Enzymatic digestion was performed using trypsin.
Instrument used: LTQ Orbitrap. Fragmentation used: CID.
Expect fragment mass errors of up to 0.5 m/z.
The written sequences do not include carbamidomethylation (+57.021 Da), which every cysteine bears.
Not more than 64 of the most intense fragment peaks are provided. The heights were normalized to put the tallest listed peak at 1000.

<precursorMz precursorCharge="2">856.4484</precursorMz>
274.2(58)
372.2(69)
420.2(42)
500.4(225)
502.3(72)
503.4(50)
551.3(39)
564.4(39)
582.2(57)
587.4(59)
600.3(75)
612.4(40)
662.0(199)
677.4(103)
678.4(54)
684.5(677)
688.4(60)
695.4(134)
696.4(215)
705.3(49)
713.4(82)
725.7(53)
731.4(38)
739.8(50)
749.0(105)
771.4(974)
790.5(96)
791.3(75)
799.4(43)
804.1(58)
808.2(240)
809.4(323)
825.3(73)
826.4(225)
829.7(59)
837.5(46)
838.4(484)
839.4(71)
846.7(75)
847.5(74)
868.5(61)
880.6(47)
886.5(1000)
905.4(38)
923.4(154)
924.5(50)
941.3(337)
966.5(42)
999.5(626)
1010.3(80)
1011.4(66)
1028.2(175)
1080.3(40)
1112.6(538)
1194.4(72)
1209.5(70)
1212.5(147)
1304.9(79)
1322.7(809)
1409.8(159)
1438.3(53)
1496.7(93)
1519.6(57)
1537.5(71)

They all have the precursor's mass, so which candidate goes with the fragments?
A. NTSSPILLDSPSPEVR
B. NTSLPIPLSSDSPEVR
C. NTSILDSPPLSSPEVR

A, namely NTSSPILLDSPSPEVR.

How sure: 99%
Peaks accounted for:
274.2,y2
372.2,b4-H2O
500.4,y4 or y9(2+)
582.2,b6-H2O
587.4,y5
600.3,b6
662.0,y12(2+)
684.5,y6
695.4,b7-H2O
696.4,b7-NH3
705.3,y13(2+)
713.4,b7
749.0,y14(2+)
771.4,y7
790.5,y15-H2O(2+)
799.4,y15(2+)
809.4,b8-NH3
826.4,b8
868.5,y8-H2O
886.5,y8
923.4,b9-H2O
941.3,b9
999.5,y9
1010.3,b10-H2O
1112.6,y10
1212.5,b12
1322.7,y12
1409.8,y13
1496.7,y14
1519.6,b15-H2O